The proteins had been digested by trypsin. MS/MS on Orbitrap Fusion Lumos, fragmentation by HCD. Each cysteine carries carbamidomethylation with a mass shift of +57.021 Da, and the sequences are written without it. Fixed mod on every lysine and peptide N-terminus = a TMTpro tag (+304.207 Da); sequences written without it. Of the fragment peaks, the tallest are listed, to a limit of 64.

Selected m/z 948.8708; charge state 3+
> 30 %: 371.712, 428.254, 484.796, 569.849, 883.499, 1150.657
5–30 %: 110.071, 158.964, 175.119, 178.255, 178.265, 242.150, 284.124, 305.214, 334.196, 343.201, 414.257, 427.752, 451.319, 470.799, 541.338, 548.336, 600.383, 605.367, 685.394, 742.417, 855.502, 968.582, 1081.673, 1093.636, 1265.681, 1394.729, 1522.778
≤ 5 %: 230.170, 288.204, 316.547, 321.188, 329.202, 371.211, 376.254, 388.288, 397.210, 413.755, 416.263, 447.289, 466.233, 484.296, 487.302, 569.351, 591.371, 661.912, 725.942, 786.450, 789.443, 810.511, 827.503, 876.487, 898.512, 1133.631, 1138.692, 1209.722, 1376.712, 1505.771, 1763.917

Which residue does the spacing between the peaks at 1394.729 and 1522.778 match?
Gap of 128.049 observed, consistent with residue mass 128.059 for glutamine (Q).

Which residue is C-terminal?
Arginine [R].

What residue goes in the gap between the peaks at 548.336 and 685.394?
That is a gap of 137.058, so it matches histidine (H) (residue mass 137.059).

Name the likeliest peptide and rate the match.
AATHGLILGALQEDGPLPGELAQLR (very high)

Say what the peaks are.
110.071 is imm H | 175.119 is y1 | 242.150 is LQ internal | 284.124 is PGE internal | 288.204 is y2 | 305.214 is cleaved tag | 334.196 is b4-H2O²⁺ | 343.201 is b4²⁺ | 371.712 is b5²⁺ | 376.254 is b1 | 397.210 is LPGE internal | 416.263 is y3 | 428.254 is b6²⁺ | 447.289 is b2 | 484.796 is b7²⁺ | 487.302 is y4 | 541.338 is b8²⁺ | 548.336 is b3 | 569.849 is b9²⁺ | 600.383 is y5 | 605.367 is b10²⁺ | 661.912 is b11²⁺ | 685.394 is b4 | 725.942 is b12²⁺ | 742.417 is b5 | 786.450 is y7 | 827.503 is a6 | 855.502 is b6 | 876.487 is b15²⁺ | 883.499 is y8 | 968.582 is b7 | 1081.673 is b8 | 1093.636 is y10 | 1133.631 is y11-NH3 | 1138.692 is b9 | 1150.657 is y11 | 1209.722 is b10 | 1265.681 is y12 | 1376.712 is y13-H2O | 1394.729 is y13 | 1505.771 is y14-NH3 | 1522.778 is y14 | 1763.917 is y17

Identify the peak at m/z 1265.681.
m/z 1265.681 represents y12, namely the last 12 residues (DGPLPGELAQLR), charge 1+.

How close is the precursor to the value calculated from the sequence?
The m/z should be 948.8683 in theory, so the error is +2.7 ppm.

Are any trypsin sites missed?
No missed cleavages.